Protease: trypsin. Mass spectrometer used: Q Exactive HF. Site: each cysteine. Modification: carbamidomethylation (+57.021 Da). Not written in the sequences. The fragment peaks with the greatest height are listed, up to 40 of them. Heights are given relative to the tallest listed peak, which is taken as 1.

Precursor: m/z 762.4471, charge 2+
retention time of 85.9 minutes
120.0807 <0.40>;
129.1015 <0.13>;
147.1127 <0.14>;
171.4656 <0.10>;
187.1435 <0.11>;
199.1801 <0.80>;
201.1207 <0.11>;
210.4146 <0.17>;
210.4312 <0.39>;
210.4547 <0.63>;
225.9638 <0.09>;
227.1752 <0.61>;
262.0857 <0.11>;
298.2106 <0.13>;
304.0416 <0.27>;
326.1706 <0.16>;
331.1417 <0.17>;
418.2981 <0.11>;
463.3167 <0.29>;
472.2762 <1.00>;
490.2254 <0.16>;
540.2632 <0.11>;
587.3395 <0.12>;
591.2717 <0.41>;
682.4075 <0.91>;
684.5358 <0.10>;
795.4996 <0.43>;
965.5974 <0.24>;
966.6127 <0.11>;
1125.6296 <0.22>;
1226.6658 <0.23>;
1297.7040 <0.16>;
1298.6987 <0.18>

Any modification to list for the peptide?
None.

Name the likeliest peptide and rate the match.
LLATCGILPLPLDK
Match probability: 0.99

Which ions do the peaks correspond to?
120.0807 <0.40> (?);
129.1015 <0.13> (y1-H2O);
147.1127 <0.14> (y1);
171.4656 <0.10> (?);
187.1435 <0.11> (?);
199.1801 <0.80> (a2);
201.1207 <0.11> (?);
210.4146 <0.17> (?);
210.4312 <0.39> (?);
210.4547 <0.63> (?);
225.9638 <0.09> (?);
227.1752 <0.61> (b2);
262.0857 <0.11> (internal-TC);
298.2106 <0.13> (b3);
304.0416 <0.27> (?);
326.1706 <0.16> (internal-PLD);
331.1417 <0.17> (internal-CGI);
418.2981 <0.11> (?);
463.3167 <0.29> (?);
472.2762 <1.00> (y4);
490.2254 <0.16> (?);
540.2632 <0.11> (?);
587.3395 <0.12> (?);
591.2717 <0.41> (?);
682.4075 <0.91> (y6);
684.5358 <0.10> (?);
795.4996 <0.43> (y7);
965.5974 <0.24> (y9);
966.6127 <0.11> (?);
1125.6296 <0.22> (y10);
1226.6658 <0.23> (y11);
1297.7040 <0.16> (y12);
1298.6987 <0.18> (y12 iso1)

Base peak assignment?
Ion: y4. m/z: 472.2762. Corresponds to the last 4 residues (PLDK), charge 1+.